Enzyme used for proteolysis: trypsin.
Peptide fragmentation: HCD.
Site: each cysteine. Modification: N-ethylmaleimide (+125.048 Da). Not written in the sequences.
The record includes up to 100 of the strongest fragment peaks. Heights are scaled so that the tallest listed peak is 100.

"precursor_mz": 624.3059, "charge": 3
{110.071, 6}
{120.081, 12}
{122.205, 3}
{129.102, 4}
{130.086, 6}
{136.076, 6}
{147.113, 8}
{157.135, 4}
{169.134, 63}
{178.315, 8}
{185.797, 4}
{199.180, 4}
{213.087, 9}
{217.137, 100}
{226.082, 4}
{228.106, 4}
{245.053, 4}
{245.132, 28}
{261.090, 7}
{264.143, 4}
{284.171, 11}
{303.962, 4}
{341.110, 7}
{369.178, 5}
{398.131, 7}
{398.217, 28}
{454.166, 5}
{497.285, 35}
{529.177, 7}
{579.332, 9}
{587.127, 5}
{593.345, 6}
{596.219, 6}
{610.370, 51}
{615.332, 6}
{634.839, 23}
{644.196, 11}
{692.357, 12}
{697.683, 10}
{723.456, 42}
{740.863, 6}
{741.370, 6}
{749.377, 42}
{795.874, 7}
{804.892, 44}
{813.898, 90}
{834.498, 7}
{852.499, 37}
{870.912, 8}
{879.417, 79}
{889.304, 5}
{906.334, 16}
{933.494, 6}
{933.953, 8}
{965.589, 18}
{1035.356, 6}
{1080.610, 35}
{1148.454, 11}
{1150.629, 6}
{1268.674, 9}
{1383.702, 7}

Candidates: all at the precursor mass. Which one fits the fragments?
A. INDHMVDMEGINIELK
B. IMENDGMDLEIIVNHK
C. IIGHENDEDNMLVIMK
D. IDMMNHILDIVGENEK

Answer: B
Matched ions (b and y): 2 for A, 19 for B, 2 for C and 3 for D.

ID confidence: 99%
Peaks accounted for: 147.113 [y1 +K]; 284.171 [y2 +H]; 398.217 [y3 +N]; 497.285 [y4 +V]; 610.370 [y5 +I]; 723.456 [y6 +I]; 852.499 [y7 +E]; 965.589 [y8 +L]; 1080.610 [y9 +D]; 1268.674 [y11 +GM]; 634.839 [y11(2+)]; 1383.702 [y12 +D]; 692.357 [y12(2+)]; 749.377 [y13(2+) +N]; 813.898 [y14(2+) +E]; 879.417 [y15(2+) +M]; 245.132 [b2 +IM]; 906.334 [b8]; 1148.454 [b10 +LE]; 129.102 [y1-18]; 130.086 [y1-17]; 593.345 [y5-17]; 740.863 [y13-17(2+)]; 804.892 [y14-18(2+)]; 870.912 [y15-17(2+)]; 889.304 [b8-17]; 217.137 [a2]; 261.090 [internal ME]; 110.071 [imm H]; 741.370 [y13-17(2+) 13C]